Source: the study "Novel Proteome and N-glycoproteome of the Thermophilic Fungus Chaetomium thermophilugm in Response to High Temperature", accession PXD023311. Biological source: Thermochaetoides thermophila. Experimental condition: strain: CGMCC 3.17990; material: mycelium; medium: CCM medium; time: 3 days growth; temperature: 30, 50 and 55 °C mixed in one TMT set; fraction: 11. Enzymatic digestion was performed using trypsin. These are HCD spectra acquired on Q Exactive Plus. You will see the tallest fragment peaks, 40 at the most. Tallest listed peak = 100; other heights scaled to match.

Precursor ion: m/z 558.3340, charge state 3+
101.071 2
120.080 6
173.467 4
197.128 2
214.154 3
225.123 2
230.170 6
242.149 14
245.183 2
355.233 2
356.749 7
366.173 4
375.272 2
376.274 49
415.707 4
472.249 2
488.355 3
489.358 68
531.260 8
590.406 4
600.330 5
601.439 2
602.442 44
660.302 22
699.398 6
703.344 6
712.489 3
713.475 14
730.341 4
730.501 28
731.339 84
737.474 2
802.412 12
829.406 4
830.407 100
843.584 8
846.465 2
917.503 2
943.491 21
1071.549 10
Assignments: 376.274 -> y1+ +K(+229.16) | 489.358 -> y2+ +L | 245.183 -> y2++ | 602.442 -> y3+ +L | 730.501 -> y4+ +Q | 843.584 -> y5+ +I | 531.260 -> b3+ +(+229.16)-EGD | 660.302 -> b4+ +E | 731.339 -> b5+ +A | 830.407 -> b6+ +V | 943.491 -> b7+ +I | 1071.549 -> b8+ +Q | 712.489 -> y4-H2O+ | 713.475 -> y4-NH3+ | 703.344 -> a5+ | 802.412 -> a6+ | 214.154 -> int(IQ-CO) | 242.149 -> int(IQ) | 355.233 -> int(IQL) | 101.071 -> imm. Q | 230.170 -> cleaved tag
Candidate: (+229.16)-EGDEAVIQLLK(+229.16) (firm)
Elemental formula: C69[13C]8H131N15[15N]2O23; Share of listed intensity explained: 88%; Cleavages seen: 8 of 10; Precursor neutral mass: 1671.980 Da; Order not shown by the fragments: E1-D3